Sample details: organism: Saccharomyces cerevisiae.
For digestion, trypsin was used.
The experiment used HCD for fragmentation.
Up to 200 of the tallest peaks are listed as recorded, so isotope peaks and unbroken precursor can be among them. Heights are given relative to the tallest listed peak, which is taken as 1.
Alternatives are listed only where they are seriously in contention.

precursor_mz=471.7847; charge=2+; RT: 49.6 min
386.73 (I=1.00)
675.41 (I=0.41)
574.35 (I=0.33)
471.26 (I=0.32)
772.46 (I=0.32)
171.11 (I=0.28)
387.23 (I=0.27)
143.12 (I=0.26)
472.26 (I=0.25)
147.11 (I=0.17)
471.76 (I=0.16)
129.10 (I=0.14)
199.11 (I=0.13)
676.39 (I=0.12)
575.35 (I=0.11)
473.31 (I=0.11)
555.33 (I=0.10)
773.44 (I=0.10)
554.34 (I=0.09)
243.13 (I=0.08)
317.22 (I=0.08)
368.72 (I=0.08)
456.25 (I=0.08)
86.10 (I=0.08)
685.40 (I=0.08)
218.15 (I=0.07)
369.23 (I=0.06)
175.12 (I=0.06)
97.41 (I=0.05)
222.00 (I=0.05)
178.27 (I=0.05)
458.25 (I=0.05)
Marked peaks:
147.11,y_1 +K
218.15,y_2 +A
317.22,y_3 +V
574.35,y_6 +TGV
675.41,y_7 +T
772.46,y_8 +P
386.73,y_8^2
171.11,b_2 +VA
129.10,y_1-H2O
143.12,a_2
199.11,int. PT
456.25,int. PTTGV
387.23,y_8^2 M+1
575.35,y_6 M+1
Leading candidate: VAPTTGVVAK
Confidence in the match: 0.99
PTMs: none | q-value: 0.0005 | Measured neutral mass: 941.555 Da